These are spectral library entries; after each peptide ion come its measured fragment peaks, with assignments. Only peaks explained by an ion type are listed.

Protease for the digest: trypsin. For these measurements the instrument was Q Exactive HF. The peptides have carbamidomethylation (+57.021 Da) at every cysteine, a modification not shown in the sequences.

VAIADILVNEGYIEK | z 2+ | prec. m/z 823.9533
129.102	53	y1-H2O
130.086	25	y1-NH3
136.076	66	imm. Y
143.118	23	a2
147.113	28	y1
157.133	22	internal AI-CO
171.113	100	b2
185.128	26	internal AI
201.123	22	internal DI-CO
229.121	14	internal DI
284.197	26	b3
300.154	59	internal IAD
301.115	28	internal NEG
342.203	18	internal DIL
470.260	23	b5
583.340	28	b6
609.324	30	y5
852.407	73	y7
951.480	70	y8
1064.562	63	y9
1345.700	17	y12-H2O
How sure: confident

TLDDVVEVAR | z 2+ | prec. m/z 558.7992
84.045	8	imm. E-H2O
86.097	100	imm. L/I
102.056	6	imm. E
158.093	2	y1-NH3
175.119	18	y1
187.144	77	a2
197.128	5	b2-H2O
215.139	17	b2
345.226	2	y3
429.197	1	internal DDVV
474.262	5	y4
573.337	12	y5
672.401	8	y6
787.428	10	y7
902.454	27	y8
How sure: confident